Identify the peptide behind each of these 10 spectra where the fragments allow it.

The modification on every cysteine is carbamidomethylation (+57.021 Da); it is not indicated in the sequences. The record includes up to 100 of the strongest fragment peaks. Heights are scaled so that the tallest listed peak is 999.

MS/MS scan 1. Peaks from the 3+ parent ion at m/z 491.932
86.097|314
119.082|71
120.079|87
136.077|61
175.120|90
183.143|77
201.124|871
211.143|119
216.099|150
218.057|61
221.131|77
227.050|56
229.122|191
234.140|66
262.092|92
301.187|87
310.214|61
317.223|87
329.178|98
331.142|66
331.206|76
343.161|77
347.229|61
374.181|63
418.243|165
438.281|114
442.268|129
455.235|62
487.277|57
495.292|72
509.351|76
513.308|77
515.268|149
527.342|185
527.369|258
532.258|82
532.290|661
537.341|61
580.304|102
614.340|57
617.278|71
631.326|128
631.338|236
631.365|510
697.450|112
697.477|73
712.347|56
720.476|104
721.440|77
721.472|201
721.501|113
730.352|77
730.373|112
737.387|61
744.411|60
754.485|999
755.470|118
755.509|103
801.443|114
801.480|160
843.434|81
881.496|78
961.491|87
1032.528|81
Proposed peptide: SGALLACGIVNSGVR
How sure: 0.99
Annotation: y5 532.29, Imm-L/I 86.10, y4 418.24, b3 216.10, b5 442.27, y8 801.44, b4 329.18, y1 175.12, a4 301.19, y9 961.49, b9 843.43, y10 1032.53, b8 730.35, b6 513.31, y3 331.21, b6-H2O 495.29, int(CGI) 331.14, b8-H2O 712.35

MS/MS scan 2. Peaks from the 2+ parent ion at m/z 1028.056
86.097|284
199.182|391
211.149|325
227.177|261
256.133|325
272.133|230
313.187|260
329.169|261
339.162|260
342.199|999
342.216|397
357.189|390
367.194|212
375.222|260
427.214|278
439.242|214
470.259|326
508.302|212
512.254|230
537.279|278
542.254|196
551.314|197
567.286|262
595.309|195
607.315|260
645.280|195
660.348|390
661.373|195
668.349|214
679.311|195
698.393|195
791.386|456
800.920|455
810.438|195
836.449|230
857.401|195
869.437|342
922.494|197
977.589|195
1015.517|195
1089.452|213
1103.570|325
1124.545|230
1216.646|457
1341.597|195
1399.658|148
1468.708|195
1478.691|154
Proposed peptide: LIDLPGTELAQLMGEVDLK
How sure: 0.90
Annotation: b3 342.20, y11 1216.65, y7 791.39, y15 2+ 800.92, a2 199.18, y6 660.35, y10 1103.57, Imm-L/I 86.10, b2 227.18, int(LAQ) 313.19, y3 375.22, y9-NH3 1015.52

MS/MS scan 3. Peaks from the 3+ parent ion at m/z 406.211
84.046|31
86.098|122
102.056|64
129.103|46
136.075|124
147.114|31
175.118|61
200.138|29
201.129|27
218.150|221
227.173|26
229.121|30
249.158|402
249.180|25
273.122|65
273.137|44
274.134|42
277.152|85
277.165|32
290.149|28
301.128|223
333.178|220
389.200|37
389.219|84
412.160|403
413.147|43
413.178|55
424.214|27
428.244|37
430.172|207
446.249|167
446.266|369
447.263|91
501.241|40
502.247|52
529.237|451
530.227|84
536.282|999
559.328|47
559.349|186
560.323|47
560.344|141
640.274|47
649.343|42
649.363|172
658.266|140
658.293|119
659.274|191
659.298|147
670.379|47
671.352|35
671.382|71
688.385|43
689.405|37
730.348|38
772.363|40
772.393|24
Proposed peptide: HYEVEILDAK
How sure: 0.99
Annotation: b4 529.24, b3-H2O 412.16, y4 446.27, b2 301.13, y2 218.15, y3 333.18, b3 430.17, y5 559.35, Imm-Y 136.08, Imm-L/I 86.10, b5 658.29, Imm-E 102.06, b5-H2O 640.27, y6-H2O 670.38, y1-H2O 129.10, a2 273.14, y6 688.39, y4-H2O 428.24, y6-NH3 671.35, y1 147.11, Imm-E-H2O 84.05, int(EV) 229.12, y2-H2O 200.14

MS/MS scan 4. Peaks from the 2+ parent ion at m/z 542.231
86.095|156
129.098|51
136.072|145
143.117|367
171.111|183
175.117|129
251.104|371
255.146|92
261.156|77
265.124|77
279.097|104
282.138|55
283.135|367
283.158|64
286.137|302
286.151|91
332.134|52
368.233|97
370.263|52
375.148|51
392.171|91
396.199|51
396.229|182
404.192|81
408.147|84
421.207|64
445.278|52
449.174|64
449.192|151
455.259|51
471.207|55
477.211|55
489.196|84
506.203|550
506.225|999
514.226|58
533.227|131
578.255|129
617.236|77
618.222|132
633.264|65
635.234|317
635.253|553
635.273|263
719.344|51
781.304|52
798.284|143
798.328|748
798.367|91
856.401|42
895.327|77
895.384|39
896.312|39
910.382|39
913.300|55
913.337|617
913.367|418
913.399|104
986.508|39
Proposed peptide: GLDYEGGGCR
How sure: 0.99
Annotation: y7 798.33, y8 913.34, y6 635.25, int(DY-CO) 251.10, a2 143.12, b3 286.14, b6 635.27, b2 171.11, Imm-L/I 86.10, y4 449.19, y6-NH3 618.22, precursor-H2O 2+ 533.23, b5 578.26, y1 175.12, int(DY) 279.10, y3 392.17, y5-NH3 489.20, y6-H2O 617.24, y8-H2O 895.33, y7-NH3 781.30, y3-NH3 375.15, y8-NH3 896.31

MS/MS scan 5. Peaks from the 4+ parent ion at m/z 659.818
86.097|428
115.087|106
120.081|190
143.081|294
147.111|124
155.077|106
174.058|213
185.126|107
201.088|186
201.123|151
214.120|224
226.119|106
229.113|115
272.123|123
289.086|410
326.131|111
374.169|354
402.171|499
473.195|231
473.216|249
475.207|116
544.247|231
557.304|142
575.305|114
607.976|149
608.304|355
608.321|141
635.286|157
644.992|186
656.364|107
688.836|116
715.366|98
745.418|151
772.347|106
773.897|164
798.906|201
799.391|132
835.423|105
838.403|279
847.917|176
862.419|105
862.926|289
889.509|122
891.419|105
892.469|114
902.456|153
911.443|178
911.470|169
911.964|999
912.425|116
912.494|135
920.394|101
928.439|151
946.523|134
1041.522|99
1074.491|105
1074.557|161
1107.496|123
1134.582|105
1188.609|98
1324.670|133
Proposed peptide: (+42.01)-MDLAAAAEPGAGSQHLEVRDEVAEK
How sure: 0.90
Annotation: b3 402.17, Imm-L/I 86.10, b2 289.09, a3 374.17, y16 2+ 862.93, b5 544.25, int(AAA) 214.12, b1 174.06, y14 2+ 798.91, y17 2+ 911.47, y9 1074.56, y17-H2O 2+ 902.46, y17 3+ 607.98, y5-H2O 557.30, y11 1324.67, y1 147.11, int(AAE) 272.12, b9 912.43, y5 575.31, int(PGA) 226.12

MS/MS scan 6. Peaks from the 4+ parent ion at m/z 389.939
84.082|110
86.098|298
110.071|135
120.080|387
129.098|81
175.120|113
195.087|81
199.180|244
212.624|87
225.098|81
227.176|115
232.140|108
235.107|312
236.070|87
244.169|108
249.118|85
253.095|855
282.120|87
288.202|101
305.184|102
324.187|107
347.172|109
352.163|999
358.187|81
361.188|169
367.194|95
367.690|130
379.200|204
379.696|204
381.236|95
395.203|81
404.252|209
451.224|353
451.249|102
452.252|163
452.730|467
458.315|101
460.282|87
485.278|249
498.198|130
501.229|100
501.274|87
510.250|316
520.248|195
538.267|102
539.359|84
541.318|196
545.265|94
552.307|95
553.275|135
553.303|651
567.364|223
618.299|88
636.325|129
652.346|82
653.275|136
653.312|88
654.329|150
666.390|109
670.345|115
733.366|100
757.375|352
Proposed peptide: DHVVSDFSEHGSLK
How sure: 0.99
Annotation: b3 352.16, b2 253.10, y8 2+ 452.73, Imm-F 120.08, b4 451.22, y7 757.38, y9 2+ 510.25, int(FS) 235.11, Imm-L/I 86.10, y4 404.25, y7 2+ 379.20, y5 541.32, b5-H2O 520.25, Imm-H 110.07, y6 670.35, Imm-K-NH3 84.08, b5 538.27, y9-H2O 2+ 501.23, int(HGS) 282.12, y6-H2O 652.35, int(HG) 195.09, a2 225.10, int(HGSL) 395.20

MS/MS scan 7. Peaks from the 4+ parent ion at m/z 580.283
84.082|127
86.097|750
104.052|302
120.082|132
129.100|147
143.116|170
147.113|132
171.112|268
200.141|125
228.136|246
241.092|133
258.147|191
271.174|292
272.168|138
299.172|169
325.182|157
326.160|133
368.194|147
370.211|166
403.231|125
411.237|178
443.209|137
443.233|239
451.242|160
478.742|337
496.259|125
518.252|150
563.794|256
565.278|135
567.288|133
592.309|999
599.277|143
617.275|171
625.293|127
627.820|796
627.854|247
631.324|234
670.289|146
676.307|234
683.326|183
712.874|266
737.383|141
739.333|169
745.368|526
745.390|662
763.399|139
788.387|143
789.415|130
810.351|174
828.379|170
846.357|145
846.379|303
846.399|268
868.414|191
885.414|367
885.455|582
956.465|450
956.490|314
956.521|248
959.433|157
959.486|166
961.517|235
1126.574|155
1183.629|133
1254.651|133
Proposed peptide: GLVHAAGPGQDSGSQAGSPPTRDR
How sure: 0.60
Other candidates: other (confidence 0.40)
Annotation: Imm-L/I 86.10, y8 885.46, y20 2+ 956.47, y18 2+ 885.41, y9 2+ 478.74, y9 956.49, b2 171.11, y8 2+ 443.23, y8-NH3 868.41, a2 143.12, b13-H2O 2+ 565.28, int(PPTRD) 567.29

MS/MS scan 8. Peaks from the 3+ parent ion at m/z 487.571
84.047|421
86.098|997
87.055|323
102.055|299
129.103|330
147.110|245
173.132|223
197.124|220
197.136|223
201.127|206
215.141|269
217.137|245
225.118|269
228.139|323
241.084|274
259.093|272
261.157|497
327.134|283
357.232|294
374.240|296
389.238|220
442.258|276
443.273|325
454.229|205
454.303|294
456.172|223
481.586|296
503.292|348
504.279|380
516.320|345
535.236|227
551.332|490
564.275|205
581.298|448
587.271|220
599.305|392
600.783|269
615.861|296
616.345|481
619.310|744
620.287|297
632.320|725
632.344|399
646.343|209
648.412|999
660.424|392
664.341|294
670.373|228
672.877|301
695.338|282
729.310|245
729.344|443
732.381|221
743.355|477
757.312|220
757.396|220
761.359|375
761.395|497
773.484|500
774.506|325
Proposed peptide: ELLNETEEEINK
How sure: 0.99
Annotation: Imm-L/I 86.10, y5 632.32, y2 261.16, y6-H2O 743.36, b5-H2O 581.30, b5 599.31, y6 761.36, y4 503.29, y1-H2O 129.10, Imm-N 87.06, a1 102.06, y3 374.24, a2 215.14, y10-H2O 2+ 600.78

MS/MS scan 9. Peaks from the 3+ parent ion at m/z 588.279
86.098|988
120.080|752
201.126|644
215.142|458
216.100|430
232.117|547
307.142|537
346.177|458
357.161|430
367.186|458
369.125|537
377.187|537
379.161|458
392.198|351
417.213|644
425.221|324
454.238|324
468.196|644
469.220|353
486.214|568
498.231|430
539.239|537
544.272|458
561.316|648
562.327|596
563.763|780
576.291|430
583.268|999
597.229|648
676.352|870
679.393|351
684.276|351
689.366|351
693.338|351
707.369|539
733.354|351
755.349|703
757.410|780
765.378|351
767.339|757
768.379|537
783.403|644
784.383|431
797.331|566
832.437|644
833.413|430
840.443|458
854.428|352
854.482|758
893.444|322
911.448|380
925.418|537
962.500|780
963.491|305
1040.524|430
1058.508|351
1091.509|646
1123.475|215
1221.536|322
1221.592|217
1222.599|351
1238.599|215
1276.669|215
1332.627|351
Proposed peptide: M(+15.99)VVTFLMSALESMCK
How sure: 0.85
Other candidates: other (confidence 0.15)
Annotation: Imm-L/I 86.10, y6 767.34, Imm-F 120.08, b6 707.37, y2 307.14, y8 925.42, b3 346.18, b5-H2O 576.29, b6-H2O 689.37, b11 1238.60

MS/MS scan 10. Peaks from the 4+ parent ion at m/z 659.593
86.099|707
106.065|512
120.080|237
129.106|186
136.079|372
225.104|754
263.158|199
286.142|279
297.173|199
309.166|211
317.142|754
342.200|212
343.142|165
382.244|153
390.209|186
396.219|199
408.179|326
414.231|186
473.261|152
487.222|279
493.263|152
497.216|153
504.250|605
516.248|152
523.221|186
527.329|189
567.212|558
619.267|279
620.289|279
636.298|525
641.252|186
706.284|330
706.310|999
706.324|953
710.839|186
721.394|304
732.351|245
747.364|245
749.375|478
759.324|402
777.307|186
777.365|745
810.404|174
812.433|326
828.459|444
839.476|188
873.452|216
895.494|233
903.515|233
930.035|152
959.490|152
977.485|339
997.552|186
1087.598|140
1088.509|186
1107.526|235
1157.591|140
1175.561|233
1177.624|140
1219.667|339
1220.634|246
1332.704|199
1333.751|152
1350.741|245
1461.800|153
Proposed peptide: LPFYDLLDELIKPTSLASDNSQR
How sure: 0.90
Annotation: y6 706.31, Imm-L/I 86.10, y4 504.25, b5 636.30, b6 749.38, y7-H2O 759.32, b8 977.49, y4-NH3 487.22, Imm-F 120.08, y11 1175.56, int(DLL) 342.20, b11 1332.70, y3 390.21, int(KPTS) 414.23, b9-H2O 1088.51, b8-H2O 959.49

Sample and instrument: The specimen is from Homo sapiens. The protease here was trypsin. Acquired on TripleTOF 5600.